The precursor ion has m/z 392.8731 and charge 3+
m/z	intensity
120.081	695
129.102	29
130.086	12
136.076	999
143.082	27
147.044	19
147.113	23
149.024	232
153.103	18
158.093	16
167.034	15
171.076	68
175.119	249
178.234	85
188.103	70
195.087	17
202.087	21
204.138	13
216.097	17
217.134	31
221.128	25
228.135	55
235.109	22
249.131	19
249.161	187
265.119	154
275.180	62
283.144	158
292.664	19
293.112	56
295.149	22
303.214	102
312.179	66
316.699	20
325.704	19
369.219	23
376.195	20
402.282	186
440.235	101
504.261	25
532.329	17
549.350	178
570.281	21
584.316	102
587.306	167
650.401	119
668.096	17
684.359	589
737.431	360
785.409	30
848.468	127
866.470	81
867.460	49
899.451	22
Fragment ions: 175.119 y1+, 303.214 y2+, 402.282 y3+, 549.350 y4+, 275.180 y4++, 650.401 y5+, 325.704 y5++, 737.431 y6+, 369.219 y6++, 866.470 y7+, 158.093 y1-NH3+, 532.329 y4-NH3+, 316.699 y5-H2O++, 848.468 y7-H2O+, 283.144 a2+, 265.119 internal-YE-CO, 293.112 internal-YE, 120.081 imm F, 136.076 imm Y
Leading candidate: FYESTFVKR 0.99
Chemical formula: C56H81N13O15
Precursor mass error: -0.0 ppm
Matched intensity: 62%
Backbone bonds with an ion: 7 of 8
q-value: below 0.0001
Taxon: Trichoplusia ni
Precursor neutral mass: 1175.597 Da
Order not shown by the fragments: F1-Y2

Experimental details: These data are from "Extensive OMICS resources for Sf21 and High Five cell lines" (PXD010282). Organisms in this study: Spodoptera frugiperda and Trichoplusia ni. Sample details: strain: High Five; material: cells; extract: tryptic peptides, high pH reversed-phase prefractionated; method: MaxQuant Andromeda peak list, HCD FTMS. Digestion of the proteins employed trypsin. The software merged each recognised isotope cluster into one peak at charge 1.